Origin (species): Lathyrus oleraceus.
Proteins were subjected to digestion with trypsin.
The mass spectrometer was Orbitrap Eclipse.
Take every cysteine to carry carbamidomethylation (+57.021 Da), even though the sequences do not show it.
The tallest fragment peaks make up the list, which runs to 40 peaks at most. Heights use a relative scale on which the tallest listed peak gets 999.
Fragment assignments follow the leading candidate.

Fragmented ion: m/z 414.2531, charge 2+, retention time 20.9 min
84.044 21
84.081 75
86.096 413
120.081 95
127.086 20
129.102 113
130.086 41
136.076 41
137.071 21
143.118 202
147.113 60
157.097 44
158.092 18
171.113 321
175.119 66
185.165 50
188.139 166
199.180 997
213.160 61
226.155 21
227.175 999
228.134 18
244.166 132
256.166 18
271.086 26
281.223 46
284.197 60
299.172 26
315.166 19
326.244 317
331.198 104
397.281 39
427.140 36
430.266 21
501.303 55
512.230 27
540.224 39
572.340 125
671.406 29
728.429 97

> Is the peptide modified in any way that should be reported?
No, none.

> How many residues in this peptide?
Residues: 9.

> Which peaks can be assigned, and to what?
244.17,y2
572.34,y6
129.10,a2
331.20,y3
728.43,y8
84.08,imm(K-NH3)
147.11,y1
501.30,y5
157.10,b2
130.09,y1-NH3
671.41,y7
226.16,y2-H2O
430.27,y4
256.17,b3

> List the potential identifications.
VGVAAVSPK
Est. probability: 0.99

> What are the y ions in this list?
y1, y2, y3, y4, y5, y6, y7 and y8.

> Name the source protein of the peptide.
Chlorophyll a-b binding protein, chloroplastic (KIW84_015744, A0A9D5BRN9, Pisum sativum), residues 36 to 44.

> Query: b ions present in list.
b2 and b3.